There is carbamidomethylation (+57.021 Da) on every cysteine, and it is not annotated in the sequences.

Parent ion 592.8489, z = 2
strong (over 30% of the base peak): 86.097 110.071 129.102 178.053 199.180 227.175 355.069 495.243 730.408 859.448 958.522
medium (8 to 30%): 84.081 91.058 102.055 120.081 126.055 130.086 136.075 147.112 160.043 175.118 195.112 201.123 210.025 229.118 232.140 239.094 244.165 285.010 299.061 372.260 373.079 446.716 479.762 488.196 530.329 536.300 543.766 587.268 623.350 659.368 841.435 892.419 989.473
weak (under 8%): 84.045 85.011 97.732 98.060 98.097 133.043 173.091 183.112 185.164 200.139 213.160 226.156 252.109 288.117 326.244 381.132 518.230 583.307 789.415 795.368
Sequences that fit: {"LLVEAESAKPK": 0.99}
PTMs: none
Molecular formula: C53H93N13O17
Explained intensity: 57%
Order not fixed by the main ion series: S7-A8
Fragment assignments: 227.175 -> b2 | 199.180 -> a2 | 86.097 -> immonium L/I | 129.102 -> y1-H2O | 958.522 -> y9 | 859.448 -> y8 | 730.408 -> y7 | 244.165 -> y2 | 201.123 -> int. VE-CO | 147.112 -> y1 | 84.081 -> immonium K-NH3 | 659.368 -> y6 | 229.118 -> int. VE | 130.086 -> y1-NH3 | 530.329 -> y5 | 479.762 -> y9 2+ | 841.435 -> y8-H2O | 102.055 -> immonium E | 372.260 -> y3 | 536.300 -> y10 2+ | 200.139 -> int. AK | 326.244 -> b3 | 84.045 -> immonium E-H2O | 226.156 -> y2-H2O | 185.164 -> int. LV-CO | 213.160 -> int. LV | 288.117 -> int. AES

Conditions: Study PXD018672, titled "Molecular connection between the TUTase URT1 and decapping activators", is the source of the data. Species: Arabidopsis thaliana. The proteins were cleaved with trypsin.